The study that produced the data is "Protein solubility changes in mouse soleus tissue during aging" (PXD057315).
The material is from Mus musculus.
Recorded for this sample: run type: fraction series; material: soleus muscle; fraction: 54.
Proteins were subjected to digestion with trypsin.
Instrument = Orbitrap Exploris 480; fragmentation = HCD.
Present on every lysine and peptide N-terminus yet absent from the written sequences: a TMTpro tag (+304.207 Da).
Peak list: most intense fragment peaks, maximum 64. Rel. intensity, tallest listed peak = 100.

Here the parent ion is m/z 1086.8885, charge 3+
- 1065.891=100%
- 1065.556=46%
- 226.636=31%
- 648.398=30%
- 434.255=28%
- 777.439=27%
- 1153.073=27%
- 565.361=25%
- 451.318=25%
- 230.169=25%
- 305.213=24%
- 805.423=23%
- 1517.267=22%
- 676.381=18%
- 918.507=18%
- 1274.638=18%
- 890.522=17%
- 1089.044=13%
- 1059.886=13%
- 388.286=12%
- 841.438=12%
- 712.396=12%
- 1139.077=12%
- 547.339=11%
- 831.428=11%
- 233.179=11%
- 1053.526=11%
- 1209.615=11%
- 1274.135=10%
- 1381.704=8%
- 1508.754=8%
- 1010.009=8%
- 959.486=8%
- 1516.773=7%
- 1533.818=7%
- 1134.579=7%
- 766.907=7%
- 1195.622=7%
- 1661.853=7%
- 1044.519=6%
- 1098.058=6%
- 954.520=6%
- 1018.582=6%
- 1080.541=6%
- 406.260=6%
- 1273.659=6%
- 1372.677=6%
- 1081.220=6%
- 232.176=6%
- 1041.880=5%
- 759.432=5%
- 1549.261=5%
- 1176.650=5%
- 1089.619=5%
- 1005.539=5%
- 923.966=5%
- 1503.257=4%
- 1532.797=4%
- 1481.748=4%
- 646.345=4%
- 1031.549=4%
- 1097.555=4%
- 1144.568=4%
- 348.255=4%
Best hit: ELEEISERLEEAGGATSAQIEM[Oxidation]NK
Probability correct: 0.99
Chemical formula: C124[13C]14H230N32[15N]4O51S
Precursor mass error: -4.5 ppm
Matched intensity: 63%
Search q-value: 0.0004
Peak identities:
y1: 451.32
y2: 565.36
y3: 712.40
y4: 841.44
y5: 954.52
b1: 434.26
b2: 547.34
b3: 676.38
b4: 805.42
b5: 918.51
b6: 1005.54
b7: 1134.58
b10: 1532.80
b10^2+: 766.91
b11: 1661.85
b11^2+: 831.43
b14^2+: 923.97
b15^2+: 959.49
b16^2+: 1010.01
b17^2+: 1053.53
b18^2+: 1089.04
b19^2+: 1153.07
b20^2+: 1209.62
b21^2+: 1274.14
y3-CH4SO: 648.40
y4-CH4SO: 777.44
y5-CH4SO: 890.52
y6-CH4SO: 1018.58
y6-NH3: 1065.56
y7-CH4SO: 1089.62
y8-CH4SO: 1176.65
y12-H2O: 1508.75
y13-CH4SO: 1533.82
b8-NH3: 1273.66
b17-H2O^2+: 1044.52
b19-NH3^2+: 1144.57
a1: 406.26
precursor-NH3^3+: 1081.22
intact tag: 305.21
b21^2+ isotope: 1274.64